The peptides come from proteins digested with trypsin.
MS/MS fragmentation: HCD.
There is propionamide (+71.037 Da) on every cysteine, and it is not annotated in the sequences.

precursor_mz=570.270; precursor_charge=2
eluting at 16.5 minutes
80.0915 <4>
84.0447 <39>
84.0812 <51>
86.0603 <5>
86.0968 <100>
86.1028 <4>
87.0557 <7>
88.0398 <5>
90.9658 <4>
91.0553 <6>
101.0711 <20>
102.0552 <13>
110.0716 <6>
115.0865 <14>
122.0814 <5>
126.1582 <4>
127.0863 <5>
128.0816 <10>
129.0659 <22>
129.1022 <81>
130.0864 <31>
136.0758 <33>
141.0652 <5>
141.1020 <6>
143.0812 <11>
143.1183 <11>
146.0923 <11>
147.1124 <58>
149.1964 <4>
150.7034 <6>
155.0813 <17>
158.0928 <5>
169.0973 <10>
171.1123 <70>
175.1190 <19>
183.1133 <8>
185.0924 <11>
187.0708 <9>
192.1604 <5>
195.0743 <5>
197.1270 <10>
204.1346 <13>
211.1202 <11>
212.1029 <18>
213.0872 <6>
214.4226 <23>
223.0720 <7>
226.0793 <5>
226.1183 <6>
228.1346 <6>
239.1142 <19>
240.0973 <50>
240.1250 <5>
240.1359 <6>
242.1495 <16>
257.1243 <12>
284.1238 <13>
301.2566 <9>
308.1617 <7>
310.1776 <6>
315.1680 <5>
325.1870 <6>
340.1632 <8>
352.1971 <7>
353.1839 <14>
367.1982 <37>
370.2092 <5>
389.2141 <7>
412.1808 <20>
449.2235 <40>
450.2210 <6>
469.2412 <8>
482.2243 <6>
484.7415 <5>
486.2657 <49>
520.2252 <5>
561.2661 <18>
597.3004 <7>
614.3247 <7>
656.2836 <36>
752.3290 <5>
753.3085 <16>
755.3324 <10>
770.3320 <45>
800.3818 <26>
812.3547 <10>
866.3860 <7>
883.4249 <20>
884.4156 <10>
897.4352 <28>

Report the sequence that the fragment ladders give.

The precursor ion (m/z 570.270, charge 2+) has a neutral mass of 1138.525 Da.

With water plus a proton (19.018) as the starting point, the y ladder from the C-terminus reads:
y1 147.1124: +128.0946 = K
y2 310.1776: +163.0652 = Y
y3 367.1982: +57.0206 = G
y4 482.2243: +115.0261 = D
y? 656.2836: +174.0593 = tentatively C(+71.04), or S + S
y? 770.3320: +114.0484 = N
From the end of the y ladder to the whole peptide (MH+): 369.20 = a stretch that the mass alone does not identify

b ladder, starting at 1.007 for a proton, read from the N-terminus:
b2 257.1243: +256.1170 = tentatively Q + Q
b3 370.2092: +113.0849 = L/I

Sequence with mass gaps: {256.1170}LN{174.0593}DGYK. Mass does not tell L from I, so L stands for either.

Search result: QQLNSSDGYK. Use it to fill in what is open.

256.1170 Da is QQ, whose residues add up to 256.117.
174.0593 Da is SS, whose residues add up to 174.064.
Whole peptide: calculated 1138.525 Da, measured 1138.525.

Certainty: almost certain, 99%
Peak annotations:
imm(L/I)	86.0968
y1-H2O	129.1022
y1	147.1124
imm(K-NH3)	84.0812
b2-NH3	240.0973
y7	770.3320
imm(Q-NH3)	84.0447
y3	367.1982
y6	656.2836
imm(Y)	136.0758
y1-NH3	130.0864
a1	101.0711
b2-H2O	239.1142
p-H2O^2+	561.2661
y7-NH3	753.3085
b3-NH3	353.1839
b2	257.1243
b7-H2O	755.3324
b8-H2O	812.3547
imm(N)	87.0557
b3-H2O	352.1971
y8-NH3	866.3860
y2	310.1776
y4	482.2243
internal-LNS	315.1680
b3	370.2092
imm(D)	88.0398